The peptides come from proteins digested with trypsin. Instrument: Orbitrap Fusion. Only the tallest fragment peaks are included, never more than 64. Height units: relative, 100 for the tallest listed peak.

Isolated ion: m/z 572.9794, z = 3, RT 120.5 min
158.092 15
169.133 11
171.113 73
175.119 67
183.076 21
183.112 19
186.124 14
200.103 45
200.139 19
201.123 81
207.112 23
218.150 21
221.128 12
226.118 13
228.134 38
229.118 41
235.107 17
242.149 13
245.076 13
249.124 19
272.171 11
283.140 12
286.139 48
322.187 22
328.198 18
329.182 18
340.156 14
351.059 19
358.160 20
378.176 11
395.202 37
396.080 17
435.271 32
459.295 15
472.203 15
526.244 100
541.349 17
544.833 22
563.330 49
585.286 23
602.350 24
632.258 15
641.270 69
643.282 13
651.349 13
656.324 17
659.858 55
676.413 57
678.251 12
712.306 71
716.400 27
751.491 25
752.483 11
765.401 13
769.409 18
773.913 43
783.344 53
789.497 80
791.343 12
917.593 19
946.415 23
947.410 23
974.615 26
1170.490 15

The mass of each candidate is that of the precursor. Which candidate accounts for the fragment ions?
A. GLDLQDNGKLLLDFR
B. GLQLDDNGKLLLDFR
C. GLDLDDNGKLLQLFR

Answer C: GLDLDDNGKLLQLFR.

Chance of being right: 99%
Ions assigned: {"y6": 789.497, "b2": 171.113, "y1": 175.119, "y5": 676.413, "y11++": 659.858, "y4": 563.330, "b3": 286.139, "y13++": 773.913, "y3": 435.271, "y12++": 716.400, "y8": 974.615, "y10++": 602.350, "y2": 322.187, "y9++": 544.833, "y7": 917.593, "y1-NH3": 158.092, "y7++": 459.295, "y11-NH3++": 651.349, "y13-NH3++": 765.401}
Looks chimeric with: INLEDIAYAADMGYR [z=3] - b2 228.134, y3 395.202, y4 526.244, b5 585.286, y5 641.270, y6 712.306, b7 769.409, y7 783.344